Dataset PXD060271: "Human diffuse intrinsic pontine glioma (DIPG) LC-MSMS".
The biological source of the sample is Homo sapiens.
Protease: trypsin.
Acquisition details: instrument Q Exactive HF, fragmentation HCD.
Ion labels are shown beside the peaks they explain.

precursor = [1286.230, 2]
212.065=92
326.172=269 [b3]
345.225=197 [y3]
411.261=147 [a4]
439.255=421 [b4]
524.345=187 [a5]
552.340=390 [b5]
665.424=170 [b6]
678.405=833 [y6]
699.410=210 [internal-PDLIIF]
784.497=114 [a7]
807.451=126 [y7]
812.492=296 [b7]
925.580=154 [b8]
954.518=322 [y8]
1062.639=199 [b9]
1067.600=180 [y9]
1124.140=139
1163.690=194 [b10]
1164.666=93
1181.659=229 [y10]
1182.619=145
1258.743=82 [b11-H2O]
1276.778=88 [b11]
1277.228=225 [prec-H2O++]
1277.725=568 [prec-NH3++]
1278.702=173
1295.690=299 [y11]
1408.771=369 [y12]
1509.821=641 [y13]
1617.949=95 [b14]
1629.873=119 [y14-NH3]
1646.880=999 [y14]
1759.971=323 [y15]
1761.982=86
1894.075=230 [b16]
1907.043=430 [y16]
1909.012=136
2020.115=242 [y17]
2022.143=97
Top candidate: LPDLIIFLHTLNNIFEPHVAVR
Confidence: 0.99
Alternatives: none in contention
Mods: none
Molecular formula: C122H191N31O30
Bonds covered: 15 of 21
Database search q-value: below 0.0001
Measured neutral mass: 2570.445 Da